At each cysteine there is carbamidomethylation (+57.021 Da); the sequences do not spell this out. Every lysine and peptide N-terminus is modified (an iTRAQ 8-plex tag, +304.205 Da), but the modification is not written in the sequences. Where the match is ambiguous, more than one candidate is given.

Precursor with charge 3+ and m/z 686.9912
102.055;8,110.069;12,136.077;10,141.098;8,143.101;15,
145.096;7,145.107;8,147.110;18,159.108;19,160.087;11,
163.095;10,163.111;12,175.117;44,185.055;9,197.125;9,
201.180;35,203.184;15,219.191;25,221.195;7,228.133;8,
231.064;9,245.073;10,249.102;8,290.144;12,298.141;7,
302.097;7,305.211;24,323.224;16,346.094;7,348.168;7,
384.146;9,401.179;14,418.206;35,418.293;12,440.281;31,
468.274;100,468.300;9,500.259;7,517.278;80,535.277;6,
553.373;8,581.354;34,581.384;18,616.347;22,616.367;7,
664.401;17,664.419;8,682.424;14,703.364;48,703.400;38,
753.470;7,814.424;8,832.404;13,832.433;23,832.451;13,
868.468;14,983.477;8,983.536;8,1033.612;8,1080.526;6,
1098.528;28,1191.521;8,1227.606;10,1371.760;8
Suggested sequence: YLTADDDEESVVQDR (0.99)
Modifications: only the fixed ones
Elemental formula: C79[13C]7H135N22[15N]O35
Monoisotopic mass: 2057.9696 Da
Mass error: -8.7 ppm
Intensity explained: 53%
Cleavages seen: 11 of 14
Stretches of unproven order: T3-D5
Peak labels: 102.06: imm(E); 136.08: imm(Y); 175.12: y1; 228.13: int VQ; 290.14: y2; 302.10: int ADD; 305.21: cleaved tag; 401.18: y3-17; 418.21: y3; 440.28: a1; 468.27: b1; 517.28: y4; 553.37: a2; 581.35: b2; 616.35: y5; 664.40: b3-18; 703.36: y6; 832.40: y7; 868.47: b5; 1080.53: b7-18; 1098.53: b7; 1191.52: y10

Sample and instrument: Organism: Arachis hypogaea. Sample details: run type: fraction series; material: shell; extract: high-pH reversed-phase peptide fraction; itraq channels: mixed treatment conditions. For digestion, trypsin was used. Run on TripleTOF 5600.